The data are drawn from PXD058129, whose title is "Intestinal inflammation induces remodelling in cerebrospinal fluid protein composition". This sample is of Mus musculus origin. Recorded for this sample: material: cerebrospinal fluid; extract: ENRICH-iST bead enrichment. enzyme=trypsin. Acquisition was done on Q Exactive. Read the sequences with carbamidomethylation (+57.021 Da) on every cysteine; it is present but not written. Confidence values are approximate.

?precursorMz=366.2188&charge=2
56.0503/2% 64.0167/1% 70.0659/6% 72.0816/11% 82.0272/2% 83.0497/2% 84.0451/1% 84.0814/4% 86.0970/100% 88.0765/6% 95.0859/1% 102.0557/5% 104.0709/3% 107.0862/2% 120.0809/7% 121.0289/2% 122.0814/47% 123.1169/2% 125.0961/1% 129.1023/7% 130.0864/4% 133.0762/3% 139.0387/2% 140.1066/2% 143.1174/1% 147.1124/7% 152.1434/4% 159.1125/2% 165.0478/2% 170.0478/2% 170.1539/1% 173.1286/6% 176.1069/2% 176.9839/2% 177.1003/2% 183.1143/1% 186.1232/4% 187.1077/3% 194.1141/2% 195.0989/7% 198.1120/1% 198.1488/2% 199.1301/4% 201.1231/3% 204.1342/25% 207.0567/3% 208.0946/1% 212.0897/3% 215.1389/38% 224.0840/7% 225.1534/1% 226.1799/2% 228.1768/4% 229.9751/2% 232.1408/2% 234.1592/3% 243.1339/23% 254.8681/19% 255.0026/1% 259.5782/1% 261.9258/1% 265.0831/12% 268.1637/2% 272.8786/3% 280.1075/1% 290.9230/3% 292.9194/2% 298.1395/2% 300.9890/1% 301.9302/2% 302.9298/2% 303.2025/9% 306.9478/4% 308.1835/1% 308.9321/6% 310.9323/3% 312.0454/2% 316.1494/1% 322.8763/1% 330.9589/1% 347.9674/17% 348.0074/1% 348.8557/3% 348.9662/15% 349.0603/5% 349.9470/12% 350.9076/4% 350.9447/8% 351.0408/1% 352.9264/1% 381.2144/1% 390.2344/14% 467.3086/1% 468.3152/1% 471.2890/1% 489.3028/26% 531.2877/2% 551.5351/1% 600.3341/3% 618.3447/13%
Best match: LEVSVGK
How sure: 99%
Close rivals: nothing close
Modified residues: none; Elemental formula: C32H58N8O11; Share of listed intensity explained: 50%; Cleavages seen: 6 of 6; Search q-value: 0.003; Taxon: Mus musculus; Precursor neutral mass: 730.423 Da; Specificity: one end was not made by the enzyme; Order not shown by the fragments: none
Fragment assignments: imm(L/I) 86.0970, a2 215.1389, y5 489.3028, y2 204.1342, b2 243.1339, y4 390.2344, y6 618.3447, imm(V) 72.0816, y3 303.2025, y1-H2O 129.1023, y1 147.1124, imm(E) 102.0557, imm(K-NH3) 84.0814, y1-NH3 130.0864, y2-H2O 186.1232, y2-NH3 187.1077, y6-H2O 600.3341, int EVS-H2O 298.1395, imm(E-H2O) 84.0451, int EVS 316.1494, y5-H2O 471.2890